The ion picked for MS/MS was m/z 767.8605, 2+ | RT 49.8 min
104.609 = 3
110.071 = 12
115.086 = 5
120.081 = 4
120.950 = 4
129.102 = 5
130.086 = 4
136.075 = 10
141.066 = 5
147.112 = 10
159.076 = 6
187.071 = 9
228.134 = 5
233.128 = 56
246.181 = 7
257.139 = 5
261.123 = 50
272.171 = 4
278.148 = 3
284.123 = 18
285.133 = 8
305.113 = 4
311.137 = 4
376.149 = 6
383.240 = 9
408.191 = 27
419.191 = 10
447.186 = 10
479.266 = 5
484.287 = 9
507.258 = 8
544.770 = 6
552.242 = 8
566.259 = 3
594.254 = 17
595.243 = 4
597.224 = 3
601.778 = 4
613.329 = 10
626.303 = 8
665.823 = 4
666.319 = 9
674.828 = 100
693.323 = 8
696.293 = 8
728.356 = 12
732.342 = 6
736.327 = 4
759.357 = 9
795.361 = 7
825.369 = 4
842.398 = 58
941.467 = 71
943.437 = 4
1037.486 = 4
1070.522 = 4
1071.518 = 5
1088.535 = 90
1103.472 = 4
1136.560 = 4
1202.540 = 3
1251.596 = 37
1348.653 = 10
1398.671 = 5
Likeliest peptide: ADPYFVNDETHVK (confidence 99%)
Modified residues: none | Precursor error: -2.3 ppm | Backbone bonds with an ion: 12 of 12 | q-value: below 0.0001 | Order taken from the database: none
Peak identities: 110.071 (Imm-H), 120.081 (Imm-F), 129.102 (y1-H2O+), 130.086 (y1-NH3+), 136.075 (Imm-Y), 147.112 (y1+), 159.076 (a2+), 187.071 (b2+), 233.128 (PY-CO internal), 246.181 (y2+), 261.123 (PY internal), 284.123 (b3+), 311.137 (YF internal), 376.149 (DPY internal), 383.240 (y3+), 408.191 (PYF internal), 419.191 (a4+), 447.186 (b4+), 484.287 (y4+), 507.258 (PYFV internal), 544.770 (y9++), 566.259 (a5+), 594.254 (b5+), 613.329 (y5+), 626.303 (y10++), 665.823 (y11-H2O++), 666.319 (y11-NH3++), 674.828 (y11++), 693.323 (b6+), 728.356 (y6+), 732.342 (y12++), 736.327 (PYFVND internal), 825.369 (y7-NH3+), 842.398 (y7+), 941.467 (y8+), 1070.522 (y9-H2O+), 1071.518 (y9-NH3+), 1088.535 (y9+), 1251.596 (y10+), 1348.653 (y11+)

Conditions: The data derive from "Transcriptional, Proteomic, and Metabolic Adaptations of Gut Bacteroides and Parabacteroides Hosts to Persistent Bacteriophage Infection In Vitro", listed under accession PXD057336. Proteins were digested with trypsin. The fragmentation method was HCD, and the measurements were made on Orbitrap Exploris 480.